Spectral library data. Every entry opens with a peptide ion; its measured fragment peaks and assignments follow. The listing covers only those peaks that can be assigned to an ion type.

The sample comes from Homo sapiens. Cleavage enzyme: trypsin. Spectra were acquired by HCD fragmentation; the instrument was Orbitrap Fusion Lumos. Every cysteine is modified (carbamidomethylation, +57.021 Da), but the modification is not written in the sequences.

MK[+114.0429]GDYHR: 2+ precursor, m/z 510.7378
m=647.290 h=999 <y5>; m=175.118 h=246 <y1>; m=475.241 h=236 <y3>
m=889.428 h=210 <y6>; m=445.218 h=179 <y6(2+)>; m=104.053 h=82 <M immonium>
m=312.179 h=63 <y2>; m=630.268 h=56 <y5-17>; m=590.264 h=53 <y4>
m=374.186 h=48 <b2>; m=110.071 h=37 <H immonium>
How sure: 99%